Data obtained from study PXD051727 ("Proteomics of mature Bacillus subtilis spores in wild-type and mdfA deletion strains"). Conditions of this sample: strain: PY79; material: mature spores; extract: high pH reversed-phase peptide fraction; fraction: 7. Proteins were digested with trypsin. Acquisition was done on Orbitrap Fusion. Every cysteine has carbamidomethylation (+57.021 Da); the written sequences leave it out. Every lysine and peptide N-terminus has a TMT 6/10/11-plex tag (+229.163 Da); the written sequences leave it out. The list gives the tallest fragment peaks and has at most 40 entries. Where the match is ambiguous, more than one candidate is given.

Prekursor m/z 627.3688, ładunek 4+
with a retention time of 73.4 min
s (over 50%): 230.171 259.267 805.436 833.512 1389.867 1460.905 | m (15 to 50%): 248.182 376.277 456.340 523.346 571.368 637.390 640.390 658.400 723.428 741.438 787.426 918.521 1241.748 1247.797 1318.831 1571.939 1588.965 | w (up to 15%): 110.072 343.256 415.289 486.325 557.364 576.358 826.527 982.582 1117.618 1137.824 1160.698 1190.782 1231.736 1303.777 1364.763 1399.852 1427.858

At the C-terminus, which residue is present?
Lysine, i.e. K.

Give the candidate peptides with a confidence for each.
IIN(+0.98)SM(+15.99)LQAAAGKPVNFK
Estimated confidence: 99%
Other candidates: none found

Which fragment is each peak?
230.171 is tag ion, 343.256 is b1, 376.277 is y1, 415.289 is int GK, 456.340 is b2, 486.325 is int AGK, 523.346 is y2, 557.364 is int AAGK, 571.368 is b3, 637.390 is y3, 640.390 is b4-H2O, 658.400 is b4, 741.438 is b5-CH4SO, 787.426 is b5-H2O, 805.436 is b5, 833.512 is y5, 918.521 is b6, 982.582 is b7-CH4SO, 1117.618 is b8, 1190.782 is y6, 1247.797 is y7, 1318.831 is y8, 1389.867 is y9, 1460.905 is y10, 1571.939 is y11-NH3, 1588.965 is y11

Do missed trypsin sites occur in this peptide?
No missed cleavages.

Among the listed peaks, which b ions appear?
b1, b2, b3, b4, b5, b6 and b8.

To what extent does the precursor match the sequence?
Theory gives m/z 627.3722; the error is then -5.4 ppm.